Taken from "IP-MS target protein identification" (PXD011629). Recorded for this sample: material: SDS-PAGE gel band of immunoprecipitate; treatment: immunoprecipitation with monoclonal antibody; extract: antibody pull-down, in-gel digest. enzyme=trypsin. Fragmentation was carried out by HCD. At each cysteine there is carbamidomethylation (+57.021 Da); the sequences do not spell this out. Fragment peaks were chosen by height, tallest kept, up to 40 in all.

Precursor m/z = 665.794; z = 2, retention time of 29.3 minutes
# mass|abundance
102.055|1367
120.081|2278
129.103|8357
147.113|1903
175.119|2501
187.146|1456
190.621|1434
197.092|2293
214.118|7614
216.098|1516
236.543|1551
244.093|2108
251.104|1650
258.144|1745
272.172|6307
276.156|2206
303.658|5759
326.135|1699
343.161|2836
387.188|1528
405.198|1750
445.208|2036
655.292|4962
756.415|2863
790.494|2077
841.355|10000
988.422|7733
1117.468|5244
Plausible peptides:
- VNEFGESYEEK: 0.99
PTMs: none
Calculated mass: 1329.5725 Da
Source protein: Lipid scramblase CLPTM1L (CLPTM1L, Q96KA5)
Protein positions: 520-530
Species: Homo sapiens
Precursor neutral mass: 1329.573 Da
Order not shown by the fragments: V1-N2, G5-E6, S7-Y8
Matched peaks:
102.055: Imm-E
120.081: Imm-F
129.103: y(1)-H2O
147.113: y(1)
197.092: b(2)-NH3
214.118: b(2)
216.098: NE-CO internal
244.093: NE internal
251.104: SY internal
258.144: y(2)-H2O
276.156: y(2)
326.135: b(3)-NH3
343.161: b(3)
387.188: y(3)-H2O
405.198: y(3)
655.292: y(5)
841.355: y(7)
988.422: y(8)
1117.468: y(9)